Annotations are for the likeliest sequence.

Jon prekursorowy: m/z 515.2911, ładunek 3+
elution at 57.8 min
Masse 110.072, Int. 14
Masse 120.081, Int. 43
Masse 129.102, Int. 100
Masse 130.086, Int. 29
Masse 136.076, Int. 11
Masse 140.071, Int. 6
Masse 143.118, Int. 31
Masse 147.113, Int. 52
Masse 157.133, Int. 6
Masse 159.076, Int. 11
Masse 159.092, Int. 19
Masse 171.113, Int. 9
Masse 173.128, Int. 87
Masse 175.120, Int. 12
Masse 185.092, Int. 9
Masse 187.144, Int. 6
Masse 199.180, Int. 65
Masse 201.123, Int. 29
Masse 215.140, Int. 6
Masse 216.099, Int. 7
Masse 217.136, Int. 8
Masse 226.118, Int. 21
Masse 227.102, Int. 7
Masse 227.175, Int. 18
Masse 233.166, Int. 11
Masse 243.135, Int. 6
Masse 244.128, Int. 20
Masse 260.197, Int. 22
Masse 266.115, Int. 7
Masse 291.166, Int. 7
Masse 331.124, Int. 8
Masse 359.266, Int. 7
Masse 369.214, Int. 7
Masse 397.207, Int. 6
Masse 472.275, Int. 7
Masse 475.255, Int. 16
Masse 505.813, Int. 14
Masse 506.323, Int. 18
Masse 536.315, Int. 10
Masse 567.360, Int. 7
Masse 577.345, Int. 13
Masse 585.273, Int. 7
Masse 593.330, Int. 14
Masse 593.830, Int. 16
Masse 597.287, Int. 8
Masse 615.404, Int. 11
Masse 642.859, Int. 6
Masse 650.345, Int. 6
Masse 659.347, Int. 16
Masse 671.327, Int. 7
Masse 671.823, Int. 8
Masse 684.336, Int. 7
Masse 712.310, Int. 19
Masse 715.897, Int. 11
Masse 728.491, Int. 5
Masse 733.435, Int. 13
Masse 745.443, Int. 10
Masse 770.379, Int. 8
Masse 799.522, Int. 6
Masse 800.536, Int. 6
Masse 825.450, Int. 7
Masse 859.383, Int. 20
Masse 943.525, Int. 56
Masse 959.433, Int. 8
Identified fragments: [(147.113, "y1"), (260.197, "y2"), (359.266, "y3"), (943.525, "y8"), (472.275, "y8 2+"), (536.315, "y9 2+"), (593.830, "y10 2+"), (659.347, "y11 2+"), (715.897, "y12 2+"), (227.175, "b2"), (129.102, "y1-H2O"), (130.086, "y1-NH3"), (650.345, "y11-H2O 2+"), (199.180, "a2"), (585.273, "internal PEMNI"), (684.336, "internal PEMNIV")]
Proposed sequence: ILMDKPEMNIVLK [confident]
Elemental formula: C69H122N16O19S2
Error: +0.1 ppm
Backbone bonds with an ion: 8 of 12
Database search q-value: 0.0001
Source protein: Aminopeptidase (NPEPPS, E1BP91)
Neutral mass: 1542.851 Da
Order not fixed by the main ion series: P6-I10

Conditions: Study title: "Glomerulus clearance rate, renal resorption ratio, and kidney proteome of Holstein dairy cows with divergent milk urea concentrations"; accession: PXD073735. The sample was taken from Bos taurus. Experimental condition: strain: German Holstein; material: kidney cortex and medulla; medium: total mixed ration, 15% crude protein. Digestion protease: trypsin. Acquisition instrument: Q Exactive HF.